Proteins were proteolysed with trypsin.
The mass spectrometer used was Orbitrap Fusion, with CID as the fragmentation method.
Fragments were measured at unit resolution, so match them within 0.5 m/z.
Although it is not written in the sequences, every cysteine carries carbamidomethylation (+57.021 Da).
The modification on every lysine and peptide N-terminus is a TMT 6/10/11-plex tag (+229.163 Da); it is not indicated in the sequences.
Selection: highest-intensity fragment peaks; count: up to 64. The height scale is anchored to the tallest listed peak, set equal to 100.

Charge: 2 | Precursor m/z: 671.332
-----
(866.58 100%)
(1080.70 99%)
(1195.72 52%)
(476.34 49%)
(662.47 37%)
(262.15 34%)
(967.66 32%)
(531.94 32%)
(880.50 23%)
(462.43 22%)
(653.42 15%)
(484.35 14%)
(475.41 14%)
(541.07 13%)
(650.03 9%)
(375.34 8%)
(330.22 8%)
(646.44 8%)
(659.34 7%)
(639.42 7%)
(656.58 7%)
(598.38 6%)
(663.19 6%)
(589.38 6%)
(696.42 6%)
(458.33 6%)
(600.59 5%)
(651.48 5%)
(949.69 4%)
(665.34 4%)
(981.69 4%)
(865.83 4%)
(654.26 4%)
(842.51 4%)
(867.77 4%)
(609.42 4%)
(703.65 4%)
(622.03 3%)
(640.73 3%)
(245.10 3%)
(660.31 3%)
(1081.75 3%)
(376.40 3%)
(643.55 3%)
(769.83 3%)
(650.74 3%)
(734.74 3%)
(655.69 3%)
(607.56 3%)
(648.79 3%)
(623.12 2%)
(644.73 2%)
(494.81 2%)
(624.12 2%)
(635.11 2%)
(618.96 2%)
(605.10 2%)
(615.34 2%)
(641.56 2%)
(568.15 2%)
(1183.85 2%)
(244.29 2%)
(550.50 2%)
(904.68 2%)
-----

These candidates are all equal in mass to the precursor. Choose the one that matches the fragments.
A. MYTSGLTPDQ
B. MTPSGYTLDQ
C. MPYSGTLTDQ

Answer: B
How many b and y ions does each candidate match? 5 for A, 14 for B and 7 for C.

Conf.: confident, 99%
Ion assignments:
866.58: b6
1080.70: b8
1195.72: b9
476.34: y4
662.47: prec-H2O²⁺
262.15: y2
967.66: b7
880.50: y8
462.43: b2
375.34: y3
646.44: b4
639.42: y5
696.42: y6
458.33: y4-H2O
981.69: y9
867.77: b6 iso1
245.10: y2-NH3
1081.75: b8 iso1
376.40: y3 iso1
244.29: y2-H2O